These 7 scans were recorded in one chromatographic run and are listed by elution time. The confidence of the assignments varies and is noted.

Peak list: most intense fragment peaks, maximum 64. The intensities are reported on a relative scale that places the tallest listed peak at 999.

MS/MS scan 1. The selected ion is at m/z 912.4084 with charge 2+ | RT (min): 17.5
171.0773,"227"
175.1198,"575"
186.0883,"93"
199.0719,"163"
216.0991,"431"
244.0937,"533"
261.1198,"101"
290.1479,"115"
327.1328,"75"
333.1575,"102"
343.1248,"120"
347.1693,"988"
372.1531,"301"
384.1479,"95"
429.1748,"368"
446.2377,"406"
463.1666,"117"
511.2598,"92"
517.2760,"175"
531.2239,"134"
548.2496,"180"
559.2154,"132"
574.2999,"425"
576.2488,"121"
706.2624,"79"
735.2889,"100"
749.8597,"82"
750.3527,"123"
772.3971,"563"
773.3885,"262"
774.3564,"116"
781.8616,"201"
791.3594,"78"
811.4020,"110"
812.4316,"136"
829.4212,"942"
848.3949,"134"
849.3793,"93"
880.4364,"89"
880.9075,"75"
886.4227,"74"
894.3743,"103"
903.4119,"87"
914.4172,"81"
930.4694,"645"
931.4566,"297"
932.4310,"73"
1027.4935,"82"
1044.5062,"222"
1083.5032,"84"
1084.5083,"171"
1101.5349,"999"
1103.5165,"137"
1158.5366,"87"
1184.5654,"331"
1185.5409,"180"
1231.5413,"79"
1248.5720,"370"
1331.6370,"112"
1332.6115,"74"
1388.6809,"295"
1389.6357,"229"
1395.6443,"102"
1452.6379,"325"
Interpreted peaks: {"y1 +R": 175.12, "y2 +D": 290.15, "y3 +G": 347.17, "y4 +V": 446.24, "y5 +A": 517.28, "y6 +G": 574.30, "y8 +PT": 772.40, "y9 +G": 829.42, "y10 +T": 930.47, "y11 +N": 1044.51, "y12 +G": 1101.53, "y13 +M(+15.99)": 1248.57, "y14 +F": 1395.64, "b2 +(+57.02)-GE": 244.09, "b3 +Q": 372.15, "b4 +G": 429.17, "b5 +F": 576.25, "y11-NH3": 1027.49, "y12-NH3": 1084.51, "y13-CH4SO": 1184.57, "y13-NH3": 1231.54, "y14-CH4SO": 1331.64, "y16-H2O²⁺": 781.86, "b5-NH3": 559.22, "a2": 216.10, "a5": 548.25, "internal QG": 186.09, "internal QGF": 333.16}
Possible sequences:
1) (+57.02)-GEQGFM(+15.99)GNTGPTGAVGDR	more likely than not

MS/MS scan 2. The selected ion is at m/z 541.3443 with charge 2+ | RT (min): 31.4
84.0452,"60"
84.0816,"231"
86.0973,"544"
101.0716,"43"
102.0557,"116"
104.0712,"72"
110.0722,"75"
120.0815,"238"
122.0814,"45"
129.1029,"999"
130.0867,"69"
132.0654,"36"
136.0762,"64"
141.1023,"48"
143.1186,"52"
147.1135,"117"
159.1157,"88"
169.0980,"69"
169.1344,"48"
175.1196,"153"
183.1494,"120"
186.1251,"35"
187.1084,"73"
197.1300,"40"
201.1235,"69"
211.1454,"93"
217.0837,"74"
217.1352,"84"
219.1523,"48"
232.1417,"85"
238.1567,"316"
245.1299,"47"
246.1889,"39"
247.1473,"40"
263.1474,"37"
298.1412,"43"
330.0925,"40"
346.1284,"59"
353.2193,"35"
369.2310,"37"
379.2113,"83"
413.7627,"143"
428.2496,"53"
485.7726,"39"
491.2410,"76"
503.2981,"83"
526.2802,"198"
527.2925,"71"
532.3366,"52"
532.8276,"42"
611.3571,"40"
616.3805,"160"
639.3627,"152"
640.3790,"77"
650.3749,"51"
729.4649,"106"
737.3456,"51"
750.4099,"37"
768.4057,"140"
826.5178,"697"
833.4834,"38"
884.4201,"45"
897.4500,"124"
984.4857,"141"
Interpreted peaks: {"y1 +R": 175.12, "y4 +QVT": 503.30, "y5 +L": 616.38, "y6 +L": 729.46, "y7 +P": 826.52, "y7²⁺": 413.76, "b3 +(+27.99)-VKP": 353.22, "b2-H2O": 238.16, "precursor-H2O²⁺": 532.34, "precursor-NH3²⁺": 532.83, "imm Q-NH3": 84.05, "imm K-NH3": 84.08, "imm L/I": 86.10, "imm Q": 101.07}
Possible sequences:
1) (+27.99)-VKPLLQVTR	about even
2) VK(+27.99)PLLQVTR	less likely
The site of the modification is ambiguous.

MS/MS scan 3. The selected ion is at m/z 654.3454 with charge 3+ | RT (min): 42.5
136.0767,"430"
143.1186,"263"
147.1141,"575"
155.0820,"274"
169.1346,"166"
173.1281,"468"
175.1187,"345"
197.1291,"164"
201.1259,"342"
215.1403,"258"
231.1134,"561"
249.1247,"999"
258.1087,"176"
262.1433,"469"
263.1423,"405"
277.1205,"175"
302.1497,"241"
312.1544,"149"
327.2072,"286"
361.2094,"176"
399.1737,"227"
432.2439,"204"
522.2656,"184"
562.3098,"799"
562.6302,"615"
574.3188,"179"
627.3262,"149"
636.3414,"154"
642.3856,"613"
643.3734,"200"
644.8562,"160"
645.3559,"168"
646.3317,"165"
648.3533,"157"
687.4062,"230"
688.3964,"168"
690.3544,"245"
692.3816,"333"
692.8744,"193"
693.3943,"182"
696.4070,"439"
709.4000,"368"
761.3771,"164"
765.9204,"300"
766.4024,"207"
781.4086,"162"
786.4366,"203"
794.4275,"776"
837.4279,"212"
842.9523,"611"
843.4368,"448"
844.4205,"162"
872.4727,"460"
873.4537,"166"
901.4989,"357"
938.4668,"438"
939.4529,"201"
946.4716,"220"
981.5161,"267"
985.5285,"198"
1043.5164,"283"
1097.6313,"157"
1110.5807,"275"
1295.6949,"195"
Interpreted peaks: {"y1 +K": 147.11, "y2 +D": 262.14, "y3 +V": 361.21, "y4 +A": 432.24, "y6 +PL": 642.39, "y12²⁺": 692.38, "y13²⁺ +F": 765.92, "y14²⁺ +G": 794.43, "y15²⁺ +P": 842.95, "b2 +EF": 277.12, "y10-NH3": 1110.58, "y11-NH3²⁺": 627.33, "a2": 249.12, "internal FPG": 302.15}
Possible sequences:
1) EFPGFLE(+14.02)NQKDPLAVDK	about even
2) EFPGFLENQK(+14.02)DPLAVDK	less likely
3) EFPGFLENQKD(+14.02)PLAVDK	less likely
The site of the modification is ambiguous.

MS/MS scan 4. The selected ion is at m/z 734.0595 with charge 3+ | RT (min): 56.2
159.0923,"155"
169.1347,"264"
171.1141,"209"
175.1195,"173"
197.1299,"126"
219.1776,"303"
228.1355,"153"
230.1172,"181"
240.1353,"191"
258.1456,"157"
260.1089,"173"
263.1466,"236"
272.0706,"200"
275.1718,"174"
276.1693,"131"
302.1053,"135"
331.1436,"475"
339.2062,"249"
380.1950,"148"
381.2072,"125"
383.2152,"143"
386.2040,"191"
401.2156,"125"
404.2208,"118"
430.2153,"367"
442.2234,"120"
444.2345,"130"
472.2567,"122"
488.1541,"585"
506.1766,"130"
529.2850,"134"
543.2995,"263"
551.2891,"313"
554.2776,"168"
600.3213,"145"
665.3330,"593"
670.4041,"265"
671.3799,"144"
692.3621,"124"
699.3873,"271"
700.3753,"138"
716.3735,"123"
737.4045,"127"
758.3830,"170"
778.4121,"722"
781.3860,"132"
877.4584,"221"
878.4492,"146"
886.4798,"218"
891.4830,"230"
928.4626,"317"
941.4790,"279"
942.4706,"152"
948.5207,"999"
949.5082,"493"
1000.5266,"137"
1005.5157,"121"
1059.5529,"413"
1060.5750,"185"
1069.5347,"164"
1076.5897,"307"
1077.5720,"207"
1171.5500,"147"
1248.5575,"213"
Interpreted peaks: {"y2 +QK": 275.17, "y3 +E": 404.22, "y4 +F": 551.29, "y5 +N": 665.33, "y6 +I": 778.41, "y7 +I": 891.48, "y8 +G": 948.52, "y9 +Q": 1076.59, "b2 +AV": 171.11, "b3 +C(+57.02)": 331.14, "b4 +V": 430.22, "b5 +L": 543.30, "b6 +K(+27.99)": 699.39, "b9 +GDG": 928.46, "y2-NH3": 258.15, "y3-H2O": 386.20, "y9-NH3": 1059.55, "y16-NH3²⁺": 877.46, "b11-NH3²⁺": 554.28, "internal PV-CO": 169.13, "internal PV": 197.13, "internal VQ": 228.14, "internal VC(+57.02)": 260.11, "internal C(+57.02)VLK(+27.99)": 529.29}
Possible sequences:
1) AVC(+57.02)VLK(+27.99)GDGPVQGIINFEQK	highly likely
Calculated monoisotopic mass: 2199.1358 Da
Precursor error: +9.5 ppm
Intensity explained: 50%
Bond coverage: 14 of 19

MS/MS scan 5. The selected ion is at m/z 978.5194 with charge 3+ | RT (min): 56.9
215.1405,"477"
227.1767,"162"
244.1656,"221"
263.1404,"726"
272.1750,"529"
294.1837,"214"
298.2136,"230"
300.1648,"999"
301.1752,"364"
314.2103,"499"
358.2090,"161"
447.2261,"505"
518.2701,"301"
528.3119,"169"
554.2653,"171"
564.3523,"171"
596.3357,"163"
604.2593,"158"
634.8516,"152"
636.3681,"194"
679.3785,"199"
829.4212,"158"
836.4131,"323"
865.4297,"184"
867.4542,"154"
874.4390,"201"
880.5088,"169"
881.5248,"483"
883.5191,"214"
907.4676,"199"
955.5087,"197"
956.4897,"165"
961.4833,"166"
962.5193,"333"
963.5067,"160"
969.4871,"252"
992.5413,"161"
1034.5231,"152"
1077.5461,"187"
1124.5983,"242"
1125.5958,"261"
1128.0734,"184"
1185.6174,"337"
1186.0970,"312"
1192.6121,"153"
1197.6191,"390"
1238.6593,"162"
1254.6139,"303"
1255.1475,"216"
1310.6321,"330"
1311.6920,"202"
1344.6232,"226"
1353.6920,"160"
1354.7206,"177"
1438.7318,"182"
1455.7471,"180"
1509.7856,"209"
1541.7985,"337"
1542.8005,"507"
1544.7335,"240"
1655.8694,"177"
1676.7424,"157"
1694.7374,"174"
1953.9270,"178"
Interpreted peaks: {"y2 +FK": 294.18, "y5 +LTQ": 636.37, "y10²⁺": 634.85, "y19²⁺": 1077.55, "y20²⁺ +T": 1128.07, "b2 +TI": 215.14, "b3 +V": 314.21, "b5 +LH": 564.35, "b6 +D": 679.38, "b8 +TS": 867.45, "b11 +LPD": 1192.61, "b9-H2O": 962.52, "b22-NH3²⁺": 1197.62, "b24-H2O²⁺": 1311.69}
Possible sequences:
1) TIVLHDTSLPDVSATDFEK(+14.02)VDLTQFK	less likely
2) TIVLHDTSLPDVSATDFE(+14.02)KVDLTQFK	less likely
3) TIVLHDTSLPDVSATDFEKVD(+14.02)LTQFK	less likely
The site of the modification is ambiguous.

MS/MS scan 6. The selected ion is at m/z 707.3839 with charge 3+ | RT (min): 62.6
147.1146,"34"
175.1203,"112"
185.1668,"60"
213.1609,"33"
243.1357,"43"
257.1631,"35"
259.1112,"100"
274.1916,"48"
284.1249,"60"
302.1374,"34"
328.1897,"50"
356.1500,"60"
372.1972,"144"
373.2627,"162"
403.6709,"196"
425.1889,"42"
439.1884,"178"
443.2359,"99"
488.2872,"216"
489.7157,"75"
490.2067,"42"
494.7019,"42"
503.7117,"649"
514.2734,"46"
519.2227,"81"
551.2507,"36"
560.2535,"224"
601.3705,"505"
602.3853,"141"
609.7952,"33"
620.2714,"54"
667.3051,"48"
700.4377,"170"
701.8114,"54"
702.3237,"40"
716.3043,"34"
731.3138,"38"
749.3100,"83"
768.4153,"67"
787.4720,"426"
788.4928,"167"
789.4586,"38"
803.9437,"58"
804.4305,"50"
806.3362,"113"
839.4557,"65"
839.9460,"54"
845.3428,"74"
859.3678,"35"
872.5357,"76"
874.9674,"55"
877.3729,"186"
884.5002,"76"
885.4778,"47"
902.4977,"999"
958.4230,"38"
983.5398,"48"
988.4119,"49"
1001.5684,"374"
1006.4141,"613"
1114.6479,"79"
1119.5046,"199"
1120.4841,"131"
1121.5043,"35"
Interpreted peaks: {"y1 +K": 147.11, "y14²⁺": 768.42, "y15²⁺ +A": 803.94, "y16²⁺ +A": 839.46, "y17²⁺ +A": 874.97, "b2 +(+27.99)-MV": 259.11, "b3 +L": 372.20, "b4 +A": 443.24, "b5 +A": 514.27, "y2-H2O": 257.16}
Possible sequences:
1) (+27.99)-MVLAAAGGVEHQQLLDLAQK	about even

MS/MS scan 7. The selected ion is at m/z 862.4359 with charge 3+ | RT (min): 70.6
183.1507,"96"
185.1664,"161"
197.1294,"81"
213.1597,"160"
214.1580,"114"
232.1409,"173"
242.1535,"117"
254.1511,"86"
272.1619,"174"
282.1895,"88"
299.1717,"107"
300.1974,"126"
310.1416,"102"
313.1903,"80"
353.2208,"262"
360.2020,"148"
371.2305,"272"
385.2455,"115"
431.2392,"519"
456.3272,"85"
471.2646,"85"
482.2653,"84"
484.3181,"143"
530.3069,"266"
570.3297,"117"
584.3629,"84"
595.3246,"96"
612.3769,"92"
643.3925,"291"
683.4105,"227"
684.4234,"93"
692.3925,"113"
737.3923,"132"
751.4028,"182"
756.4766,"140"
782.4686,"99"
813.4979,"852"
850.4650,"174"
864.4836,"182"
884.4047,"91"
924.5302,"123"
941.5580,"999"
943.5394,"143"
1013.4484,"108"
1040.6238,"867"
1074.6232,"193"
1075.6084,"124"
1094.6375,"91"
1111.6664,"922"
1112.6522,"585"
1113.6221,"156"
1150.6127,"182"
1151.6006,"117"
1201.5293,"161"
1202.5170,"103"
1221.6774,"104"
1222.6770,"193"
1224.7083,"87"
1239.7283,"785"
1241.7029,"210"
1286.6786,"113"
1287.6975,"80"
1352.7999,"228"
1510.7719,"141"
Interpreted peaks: {"y6": 737.39, "y7 +L": 850.47, "y11": 1150.61, "b3 +QVA": 299.17, "b5-NH3": 482.27}
Possible sequences:
1) QVALSFAQDFQEAGGSVLTNFEVK	about even

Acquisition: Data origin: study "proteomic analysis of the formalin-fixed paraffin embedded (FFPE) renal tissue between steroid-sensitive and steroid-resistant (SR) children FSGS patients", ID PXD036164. The origin of the sample is Homo sapiens. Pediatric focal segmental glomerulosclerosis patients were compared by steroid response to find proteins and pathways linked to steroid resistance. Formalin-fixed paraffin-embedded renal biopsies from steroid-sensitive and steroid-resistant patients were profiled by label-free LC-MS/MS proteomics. The sample: material: kidney biopsy, formalin-fixed paraffin-embedded; clinical group: focal segmental glomerulosclerosis (children). The proteins underwent trypsin digestion. These are HCD spectra acquired on Q Exactive HF.